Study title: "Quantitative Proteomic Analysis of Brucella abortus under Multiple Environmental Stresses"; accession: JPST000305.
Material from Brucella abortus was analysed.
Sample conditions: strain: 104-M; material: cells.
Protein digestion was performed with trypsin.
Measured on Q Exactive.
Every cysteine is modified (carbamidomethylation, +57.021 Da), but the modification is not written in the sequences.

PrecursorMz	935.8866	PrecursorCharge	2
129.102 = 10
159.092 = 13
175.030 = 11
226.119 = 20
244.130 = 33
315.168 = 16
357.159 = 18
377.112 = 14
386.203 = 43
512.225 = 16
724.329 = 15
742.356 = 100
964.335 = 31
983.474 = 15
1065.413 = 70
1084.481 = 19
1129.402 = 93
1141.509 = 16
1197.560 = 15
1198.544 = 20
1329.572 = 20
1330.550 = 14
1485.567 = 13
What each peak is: 1129.40 [y12] | 1485.57 [y16] | 244.13 [b2 +KD] | 315.17 [b3 +A] | 386.20 [b4 +A] | 742.36 [b8] | 1084.48 [b12] | 1141.51 [b13 +G] | 1198.54 [b14 +G] | 1329.57 [b15 +M] | 1065.41 [y12-CH4SO] | 226.12 [b2-H2O] | 357.16 [int(PAGM)] | 377.11 [int(GGM[Oxidation]D)]
Call: KDAAPAGMPGGMGGMGGM[Oxidation]DF, 80% or KDAAPAGMPGGMGGM[Oxidation]GGMDF, 10%
The peaks do not settle the modification site.
From protein: Chaperonin GroEL (groEL, P0CB35); Protein's organism: Brucella abortus